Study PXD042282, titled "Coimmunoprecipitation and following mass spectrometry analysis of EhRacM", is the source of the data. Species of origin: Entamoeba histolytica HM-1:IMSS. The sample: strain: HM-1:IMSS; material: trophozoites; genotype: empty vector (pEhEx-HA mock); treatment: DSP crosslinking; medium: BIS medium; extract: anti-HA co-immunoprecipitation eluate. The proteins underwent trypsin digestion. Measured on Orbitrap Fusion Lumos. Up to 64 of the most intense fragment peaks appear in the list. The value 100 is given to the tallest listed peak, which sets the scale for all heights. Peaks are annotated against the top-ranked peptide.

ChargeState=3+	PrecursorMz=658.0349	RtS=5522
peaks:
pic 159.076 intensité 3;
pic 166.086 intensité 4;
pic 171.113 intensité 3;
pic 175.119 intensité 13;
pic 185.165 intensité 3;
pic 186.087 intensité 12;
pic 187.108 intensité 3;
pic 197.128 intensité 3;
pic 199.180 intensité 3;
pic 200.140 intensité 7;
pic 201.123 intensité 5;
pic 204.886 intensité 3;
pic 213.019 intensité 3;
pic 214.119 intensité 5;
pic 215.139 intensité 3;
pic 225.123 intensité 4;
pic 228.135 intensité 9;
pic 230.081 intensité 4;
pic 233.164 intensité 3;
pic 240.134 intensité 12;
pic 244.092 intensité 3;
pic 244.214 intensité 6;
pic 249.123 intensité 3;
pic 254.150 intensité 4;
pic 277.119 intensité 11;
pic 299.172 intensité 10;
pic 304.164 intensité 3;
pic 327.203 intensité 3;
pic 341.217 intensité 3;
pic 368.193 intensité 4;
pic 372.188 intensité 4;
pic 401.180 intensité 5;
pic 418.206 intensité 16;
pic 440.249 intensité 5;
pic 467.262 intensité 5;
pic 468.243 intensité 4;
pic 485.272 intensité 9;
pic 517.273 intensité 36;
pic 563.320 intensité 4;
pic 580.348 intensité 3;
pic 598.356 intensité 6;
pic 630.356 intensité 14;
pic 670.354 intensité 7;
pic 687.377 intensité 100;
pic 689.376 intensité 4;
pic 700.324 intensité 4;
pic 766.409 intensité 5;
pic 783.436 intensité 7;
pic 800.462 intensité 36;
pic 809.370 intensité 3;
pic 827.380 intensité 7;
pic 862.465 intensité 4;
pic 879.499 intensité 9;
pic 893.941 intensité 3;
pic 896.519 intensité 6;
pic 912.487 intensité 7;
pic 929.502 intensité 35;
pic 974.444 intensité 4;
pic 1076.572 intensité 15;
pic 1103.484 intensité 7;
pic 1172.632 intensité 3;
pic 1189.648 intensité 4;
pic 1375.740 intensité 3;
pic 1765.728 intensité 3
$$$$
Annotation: 175.119: y1 | 304.164: y2 | 418.206: y3 | 517.273: y4 | 630.356: y5 | 687.377: y6 | 800.462: y7 | 929.502: y8 | 1076.572: y9 | 1189.648: y10 | 159.076: b2 | 372.188: b4 | 485.272: b5 | 598.356: b6 | 783.436: b8 | 896.519: b9 | 1172.632: b11 | 401.180: y3-NH3 | 670.354: y6-NH3 | 912.487: y8-NH3 | 240.134: b3-H2O | 467.262: b5-H2O | 468.243: b5-NH3 | 580.348: b6-H2O | 766.409: b8-NH3 | 879.499: b9-NH3 | 171.113: internal LG | 186.087: internal AN | 200.140: internal NL-CO | 201.123: internal TV | 214.119: internal VN | 228.135: internal NL | 244.092: internal NE | 249.123: internal FE-CO | 277.119: internal FE | 299.172: internal IAN | 327.203: internal VNL | 341.217: internal NLI
Possible identities:
- GTVNLIANLFELGLVNER (confidence 0.99)
Molecular formula: C88H146N24O27 | Mass error: +2.0 ppm | Share of listed intensity explained: 82% | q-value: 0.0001 | Observed mass: 1971.083 Da | Residues whose order the peaks leave open: G1-T2, V3-N4, A7-N8